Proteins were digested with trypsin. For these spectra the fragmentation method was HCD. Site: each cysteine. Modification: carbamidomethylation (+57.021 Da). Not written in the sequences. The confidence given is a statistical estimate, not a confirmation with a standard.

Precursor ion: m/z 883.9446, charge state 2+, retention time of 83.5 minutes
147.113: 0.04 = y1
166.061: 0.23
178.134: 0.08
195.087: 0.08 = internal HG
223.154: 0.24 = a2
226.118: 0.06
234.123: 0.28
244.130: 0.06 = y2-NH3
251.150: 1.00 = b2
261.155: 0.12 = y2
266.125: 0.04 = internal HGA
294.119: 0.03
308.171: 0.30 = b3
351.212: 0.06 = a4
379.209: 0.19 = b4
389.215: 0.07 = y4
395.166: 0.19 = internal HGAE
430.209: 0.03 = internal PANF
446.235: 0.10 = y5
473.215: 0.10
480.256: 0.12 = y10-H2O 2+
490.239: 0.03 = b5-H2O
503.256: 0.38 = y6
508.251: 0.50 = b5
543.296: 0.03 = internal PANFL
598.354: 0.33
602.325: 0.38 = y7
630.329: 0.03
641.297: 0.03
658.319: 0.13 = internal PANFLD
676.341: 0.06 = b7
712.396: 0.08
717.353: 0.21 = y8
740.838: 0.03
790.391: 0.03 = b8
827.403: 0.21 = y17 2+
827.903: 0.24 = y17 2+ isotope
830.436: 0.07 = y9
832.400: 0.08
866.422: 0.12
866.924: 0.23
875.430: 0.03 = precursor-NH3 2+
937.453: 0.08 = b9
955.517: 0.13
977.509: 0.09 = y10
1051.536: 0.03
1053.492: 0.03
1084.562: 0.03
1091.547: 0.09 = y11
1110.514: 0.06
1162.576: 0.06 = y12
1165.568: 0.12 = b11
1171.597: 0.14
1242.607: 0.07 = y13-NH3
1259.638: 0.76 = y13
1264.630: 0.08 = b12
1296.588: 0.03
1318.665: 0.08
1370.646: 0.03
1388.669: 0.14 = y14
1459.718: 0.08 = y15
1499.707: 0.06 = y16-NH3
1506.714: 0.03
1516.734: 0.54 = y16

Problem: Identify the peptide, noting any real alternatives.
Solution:
  LHGAEPANFLDVGGGANK	0.99
Further peaks fit a co-eluting peptide: YGTEFSEGSVNPPASVK (2+), giving 598.354 y6, 712.396 y7, 955.517 y10, 1084.562 y11, 1171.597 y12, 1318.665 y13